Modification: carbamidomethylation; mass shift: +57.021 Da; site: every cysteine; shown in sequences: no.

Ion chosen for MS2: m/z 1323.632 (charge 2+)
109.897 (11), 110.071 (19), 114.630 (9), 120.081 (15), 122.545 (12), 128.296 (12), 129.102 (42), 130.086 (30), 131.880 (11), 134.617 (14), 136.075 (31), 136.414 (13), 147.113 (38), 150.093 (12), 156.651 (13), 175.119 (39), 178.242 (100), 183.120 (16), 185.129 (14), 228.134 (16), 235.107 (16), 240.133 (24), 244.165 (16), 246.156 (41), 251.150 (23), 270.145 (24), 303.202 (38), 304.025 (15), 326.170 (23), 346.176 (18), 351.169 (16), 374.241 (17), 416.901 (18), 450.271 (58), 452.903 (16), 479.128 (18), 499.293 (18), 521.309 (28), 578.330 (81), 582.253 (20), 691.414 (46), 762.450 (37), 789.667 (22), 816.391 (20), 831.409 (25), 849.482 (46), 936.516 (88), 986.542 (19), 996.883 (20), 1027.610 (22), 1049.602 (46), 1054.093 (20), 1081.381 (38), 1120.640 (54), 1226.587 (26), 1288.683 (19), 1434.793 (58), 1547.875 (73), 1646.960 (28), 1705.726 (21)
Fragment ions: 120.081 (imm. F), 129.102 (y1-H2O), 130.086 (y1-NH3), 147.113 (y1), 185.129 (int LA), 228.134 (int IN), 303.202 (y3), 450.271 (y4), 521.309 (y5), 578.330 (y6), 691.414 (y7), 762.450 (y8), 849.482 (y9), 936.516 (y10), 1049.602 (y11), 1120.640 (y12), 1434.793 (y15), 1547.875 (y16)
Proposed peptides: {"GDQM[Oxidation]GMCATMINSLALSSALGAFGVK": "unlikely", "GDQMGMCATM[Oxidation]INSLALSSALGAFGVK": "unlikely", "GDQMGM[Oxidation]CATMINSLALSSALGAFGVK": "unlikely"}
Protein's organism: Prevotella intermedia | Precursor neutral mass: 2645.249 Da

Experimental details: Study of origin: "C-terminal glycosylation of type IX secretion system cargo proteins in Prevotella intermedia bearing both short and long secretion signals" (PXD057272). Sampled organism(s): Prevotella intermedia ATCC 25611 = DSM 20706. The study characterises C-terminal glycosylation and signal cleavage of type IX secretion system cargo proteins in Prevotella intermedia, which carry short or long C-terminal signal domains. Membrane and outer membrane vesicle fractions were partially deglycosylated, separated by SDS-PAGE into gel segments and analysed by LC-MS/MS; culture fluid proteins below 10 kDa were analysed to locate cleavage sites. Recorded for this sample: strain: ATCC 25611; medium: brain-heart infusion and tryptic soy broth with hemin, vitamin K and cysteine; time: 24 h growth. Protease: trypsin. The mass spectrometer used for acquisition was Orbitrap Fusion Lumos.